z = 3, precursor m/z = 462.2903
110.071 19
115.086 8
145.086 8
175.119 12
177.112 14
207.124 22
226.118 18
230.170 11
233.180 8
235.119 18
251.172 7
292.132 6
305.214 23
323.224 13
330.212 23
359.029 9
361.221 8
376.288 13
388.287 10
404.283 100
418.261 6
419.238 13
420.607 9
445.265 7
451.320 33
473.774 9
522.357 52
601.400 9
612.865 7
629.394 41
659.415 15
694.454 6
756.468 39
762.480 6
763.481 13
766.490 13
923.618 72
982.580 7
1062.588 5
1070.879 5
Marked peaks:
m/z 451.320: y1
m/z 522.357: y2
m/z 659.415: y3
m/z 330.212: y3²⁺
m/z 756.468: y4
m/z 404.283: b1
m/z 629.394: b3
m/z 376.288: a1
m/z 601.400: a3
m/z 207.124: internal-PH-CO
m/z 226.118: internal-PQ
m/z 235.119: internal-PH
m/z 110.071: imm(H)
m/z 305.214: tag ion
Assignment: [TMTpro]-VPQPHAK[TMTpro], 95%
Molecular formula: C51[13C]14H107N13[15N]4O15
Bond coverage: 5 of 6
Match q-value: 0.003
Protein match: Amine oxidase (Aoc1l3, Q6WIZ7)
Protein positions: 374-380

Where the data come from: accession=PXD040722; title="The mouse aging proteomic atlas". The sample analysed here came from Mus musculus. Sample details: strain: C57BL/6J; genotype: wild type; mixed in run: ages 6, 15, 24 and 30 months. The peptides result from digestion with trypsin. MS instrument: Orbitrap Fusion Lumos.